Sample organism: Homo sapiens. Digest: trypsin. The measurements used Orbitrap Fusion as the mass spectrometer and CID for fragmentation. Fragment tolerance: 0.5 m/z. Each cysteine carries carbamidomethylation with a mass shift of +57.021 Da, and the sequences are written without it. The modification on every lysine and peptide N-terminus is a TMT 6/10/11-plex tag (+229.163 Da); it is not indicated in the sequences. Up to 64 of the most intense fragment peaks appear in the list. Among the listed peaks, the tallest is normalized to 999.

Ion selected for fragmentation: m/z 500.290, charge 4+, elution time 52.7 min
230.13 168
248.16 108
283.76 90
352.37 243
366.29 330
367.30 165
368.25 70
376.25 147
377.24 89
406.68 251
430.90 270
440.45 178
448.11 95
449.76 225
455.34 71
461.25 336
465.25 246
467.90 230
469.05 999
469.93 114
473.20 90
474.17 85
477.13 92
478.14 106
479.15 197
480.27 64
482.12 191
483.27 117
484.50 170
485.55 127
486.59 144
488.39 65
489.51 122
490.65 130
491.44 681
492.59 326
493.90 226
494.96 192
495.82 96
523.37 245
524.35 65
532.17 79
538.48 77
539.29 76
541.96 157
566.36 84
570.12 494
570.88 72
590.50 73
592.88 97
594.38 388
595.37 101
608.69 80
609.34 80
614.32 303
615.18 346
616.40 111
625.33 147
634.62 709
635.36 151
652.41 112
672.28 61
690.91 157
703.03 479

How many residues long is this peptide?
10 residues in total.

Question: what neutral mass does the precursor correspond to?
Taking the proton mass 1.00728 off the m/z and then multiplying by 4 gives 1997.131 Da.

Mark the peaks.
{"376.25": "y1", "523.37": "y2", "652.41": "y3", "570.12": "y5 2+", "634.62": "y6 2+", "703.03": "y7 2+", "469.05": "y7 3+", "594.38": "b3", "366.29": "b4 2+", "430.90": "b5 2+", "609.34": "b6 2+", "566.36": "a3", "524.35": "y2 13C", "595.37": "b3 13C"}

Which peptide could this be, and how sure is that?
HQVHEKEEFK
Estimated confidence: firm, 99%

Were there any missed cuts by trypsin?
Uncut after K6; total 1.

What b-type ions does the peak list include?
b3, b4, b5 and b6.

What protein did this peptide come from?
Neurofibromin (NF1, P21359), residues 1576 to 1585.